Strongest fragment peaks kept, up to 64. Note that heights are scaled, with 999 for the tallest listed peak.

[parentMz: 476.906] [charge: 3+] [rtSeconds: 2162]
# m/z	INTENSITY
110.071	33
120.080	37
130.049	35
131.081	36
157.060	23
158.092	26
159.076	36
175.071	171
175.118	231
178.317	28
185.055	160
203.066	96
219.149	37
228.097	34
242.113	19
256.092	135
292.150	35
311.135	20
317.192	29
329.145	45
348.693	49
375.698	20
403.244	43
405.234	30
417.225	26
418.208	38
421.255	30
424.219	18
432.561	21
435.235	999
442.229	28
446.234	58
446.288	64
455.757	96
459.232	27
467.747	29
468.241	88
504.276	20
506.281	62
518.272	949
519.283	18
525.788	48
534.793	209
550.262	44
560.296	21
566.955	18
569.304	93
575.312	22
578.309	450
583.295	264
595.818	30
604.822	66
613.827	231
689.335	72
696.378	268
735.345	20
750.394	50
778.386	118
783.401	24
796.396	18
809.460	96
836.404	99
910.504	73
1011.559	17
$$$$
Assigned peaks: 175.118 is y1; 317.192 is y3; 446.234 is y4; 583.295 is y5; 292.150 is y5 2+; 696.378 is y6; 348.693 is y6 2+; 809.460 is y7; 405.234 is y7 2+; 910.504 is y8; 455.757 is y8 2+; 1011.559 is y9; 506.281 is y9 2+; 534.793 is y10 2+; 578.309 is y11 2+; 613.827 is y12 2+; 203.066 is b2; 158.092 is y1-NH3; 525.788 is y10-H2O 2+; 569.304 is y11-H2O 2+; 604.822 is y12-H2O 2+; 185.055 is b2-H2O; 256.092 is b3-H2O; 175.071 is a2; 131.081 is SA-CO internal; 159.076 is SA internal; 110.071 is Imm-H
Peptide call: DSASGTTILHEAAR
Probability correct: 0.99
Modifications: none
Explained intensity: 49%
Bond coverage: 11 of 13
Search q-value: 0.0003
Measured neutral mass: 1427.696 Da
Stretches of unproven order: D1-S2

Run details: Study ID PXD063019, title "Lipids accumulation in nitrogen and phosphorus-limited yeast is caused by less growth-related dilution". Species listed for the study: Yarrowia lipolytica and Rhodotorula toruloides. Sample conditions: strain: IFO0880; material: cells; method: label-free data-dependent acquisition, Orbitrap Fusion Lumos. The protease here was trypsin. The technique used to fragment the peptides was HCD.